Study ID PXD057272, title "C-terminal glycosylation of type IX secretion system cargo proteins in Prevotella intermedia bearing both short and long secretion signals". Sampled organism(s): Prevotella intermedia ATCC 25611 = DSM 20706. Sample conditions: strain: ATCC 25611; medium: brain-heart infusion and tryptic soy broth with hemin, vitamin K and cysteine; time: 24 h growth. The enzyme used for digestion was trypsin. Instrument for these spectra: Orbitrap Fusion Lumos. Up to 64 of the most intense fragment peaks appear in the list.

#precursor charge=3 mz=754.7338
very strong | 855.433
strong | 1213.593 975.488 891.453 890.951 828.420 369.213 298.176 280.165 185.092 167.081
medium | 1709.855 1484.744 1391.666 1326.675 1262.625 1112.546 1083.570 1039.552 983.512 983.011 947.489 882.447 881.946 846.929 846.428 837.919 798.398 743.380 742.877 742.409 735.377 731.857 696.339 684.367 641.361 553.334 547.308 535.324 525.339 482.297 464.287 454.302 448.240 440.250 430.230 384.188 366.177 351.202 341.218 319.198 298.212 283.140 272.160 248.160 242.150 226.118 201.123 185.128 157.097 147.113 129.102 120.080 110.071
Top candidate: PSLALAPQGTITHFGSHVEATK
Reliability: very high, 98%
Chemical formula: C101H160N28O31; Monoisotopic mass: 2261.1804 Da; Bond coverage: 17 of 21; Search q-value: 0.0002; Termini: one end was not made by the enzyme
Peak labels: 110.07 is H immonium; 120.08 is F immonium; 129.10 is y1-H2O; 147.11 is y1; 157.10 is a2; 167.08 is b2-H2O; 185.09 is b2; 185.13 is int(LA); 201.12 is int(SL); 226.12 is int(PQ); 248.16 is y2; 272.16 is int(SLA); 280.17 is b3-H2O; 283.14 is int(PQG); 298.18 is b3; 298.21 is int(LAL); 319.20 is y3; 341.22 is a4; 351.20 is b4-H2O; 366.18 is int(HVE); 369.21 is b4; 384.19 is int(PQGT); 430.23 is y4-H2O; 448.24 is y4; 454.30 is a5; 464.29 is b5-H2O; 482.30 is b5; 525.34 is a6; 535.32 is b6-H2O; 547.31 is y5; 553.33 is b6; 684.37 is y6; 742.88 is y14++; 743.38 is y14++ M+1; 798.40 is y15-NH3++; 828.42 is y8; 846.43 is y16-H2O++; 846.93 is y16-H2O++ M+1; 855.43 is y16++; 881.95 is y17-H2O++; 882.45 is y17-H2O++ M+1; 890.95 is y17++; 891.45 is y17++ M+1; 947.49 is y18++; 975.49 is y9; 983.01 is y19++; 983.51 is y19++ M+1; 1039.55 is y20++; 1112.55 is y10; 1213.59 is y11; 1326.68 is y12; 1484.74 is y14; 1709.86 is y16